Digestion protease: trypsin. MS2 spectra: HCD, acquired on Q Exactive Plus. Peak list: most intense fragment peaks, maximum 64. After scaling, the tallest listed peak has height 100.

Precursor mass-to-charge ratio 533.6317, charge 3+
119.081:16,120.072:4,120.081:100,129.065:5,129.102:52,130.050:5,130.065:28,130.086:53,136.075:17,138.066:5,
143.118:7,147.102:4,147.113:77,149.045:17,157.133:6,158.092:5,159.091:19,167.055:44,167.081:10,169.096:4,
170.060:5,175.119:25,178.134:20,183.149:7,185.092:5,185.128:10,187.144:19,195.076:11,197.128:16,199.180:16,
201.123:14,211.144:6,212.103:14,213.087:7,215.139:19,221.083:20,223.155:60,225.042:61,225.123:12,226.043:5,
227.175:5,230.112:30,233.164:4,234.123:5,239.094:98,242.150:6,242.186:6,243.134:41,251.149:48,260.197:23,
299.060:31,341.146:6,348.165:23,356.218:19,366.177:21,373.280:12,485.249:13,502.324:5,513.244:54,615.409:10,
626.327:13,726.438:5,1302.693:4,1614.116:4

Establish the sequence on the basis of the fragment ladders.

For the precursor at m/z 533.6317 in charge state 3+, the neutral mass is 1597.873 Da.

y series, read from the C-terminus, starting from water plus a proton (19.018):
y1 147.113: +128.095 = K
y2 260.197: +113.084 = L/I
y3 373.280: +113.083 = L/I
y4 502.324: +129.044 = E
y5 615.409: +113.085 = L/I
From the last y ion to the intact peptide (MH+): 983.47 = a gap (residues unknown)

With a proton (1.007) as the starting point, the b ladder from the N-terminus reads:
b2 251.149: +250.142 = tentatively H + L/I, order unknown
b3 366.177: +115.028 = D
b4 513.244: +147.067 = F
b5 626.327: +113.083 = L/I

Given the precursor mass, the b ion at 626.327 and the y ion at 615.409 break bonds that are 358.15 apart: a gap (residues unknown)

Together the steps give {250.142}DFL{358.15}LELLK, with each open stretch written as its mass. Mass does not tell L from I, so L stands for either.

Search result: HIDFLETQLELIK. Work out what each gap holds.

HI accounts for the 250.142 gap (calc. 250.143).
ETQ accounts for the 358.15 gap (calc. 358.149).
The peptide's calculated mass is 1597.872 Da.

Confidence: 99%
What each peak is: Imm-F (120.081); y1 (147.113); a2 (223.155); b4 (513.244); y1-NH3 (130.086); y1-H2O (129.102); b2 (251.149); y2 (260.197); b3-H2O (348.165); b3 (366.177); y3(2+) (187.144); internal LEL (356.218); a4 (485.249); b5 (626.327); y3 (373.280); y5 (615.409); y2-H2O (242.186); y4 (502.324); y6-NH3 (726.438)